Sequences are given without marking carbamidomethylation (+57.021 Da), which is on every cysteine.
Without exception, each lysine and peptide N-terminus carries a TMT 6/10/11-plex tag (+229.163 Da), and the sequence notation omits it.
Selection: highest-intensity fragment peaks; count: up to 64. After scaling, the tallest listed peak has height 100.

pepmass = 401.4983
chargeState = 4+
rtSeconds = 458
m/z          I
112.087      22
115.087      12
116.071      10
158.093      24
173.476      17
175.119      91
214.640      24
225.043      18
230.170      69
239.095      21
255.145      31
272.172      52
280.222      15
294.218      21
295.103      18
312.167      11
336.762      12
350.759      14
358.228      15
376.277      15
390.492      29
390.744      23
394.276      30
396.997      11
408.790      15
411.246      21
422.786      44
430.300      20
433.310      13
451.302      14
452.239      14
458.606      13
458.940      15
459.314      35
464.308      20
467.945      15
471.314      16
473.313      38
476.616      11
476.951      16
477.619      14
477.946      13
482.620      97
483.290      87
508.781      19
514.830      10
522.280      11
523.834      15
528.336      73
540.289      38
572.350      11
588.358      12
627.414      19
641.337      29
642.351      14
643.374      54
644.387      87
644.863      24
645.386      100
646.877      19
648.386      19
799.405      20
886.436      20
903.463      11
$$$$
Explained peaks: 175.119 y1 | 230.170 intact tag | 272.172 y2 | 422.786 b4^2+ | 473.313 b5^2+ | 540.289 y4-NH3 | 255.145 y2-NH3 | 394.276 b3^2+ | 641.337 y5-NH3 | 214.640 y3^2+ | 158.093 y1-NH3 | 112.087 R-NH3 immonium | 411.246 y3-NH3 | 294.218 b1^2+ | 464.308 b5-H2O^2+ | 799.405 y7-NH3 | 886.436 y8-NH3 | 508.781 y9^2+ | 523.834 b6^2+ | 452.239 y8^2+ | 350.759 b2^2+ | 588.358 b7^2+ | 396.997 precursor-H2O^4+ | 903.463 y8 | 514.830 b6-H2O^2+
Best hit: KLSGTTERPR - 99%
Mods: only the fixed ones
Precursor mass error: +1.4 ppm
Explained intensity: 40%
Source protein: Large ribosomal subunit protein uL18c (CHLRE_01g052100v5, A8HNJ8)
Protein positions: 44-53
Measured neutral mass: 1601.964 Da

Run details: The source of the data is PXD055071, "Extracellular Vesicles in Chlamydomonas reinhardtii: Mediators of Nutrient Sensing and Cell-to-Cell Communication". Taxonomy: Chlamydomonas reinhardtii. Cells grown in TAP or nitrogen-free TAP under continuous light at 25 °C; extracellular vesicles isolated from culture medium and proteins analysed by LC-MS/MS on an Orbitrap Fusion. Sample details: material: extracellular vesicles from culture medium. The proteins underwent trypsin digestion. The instrument in this experiment was Orbitrap Fusion; ions were fragmented by HCD.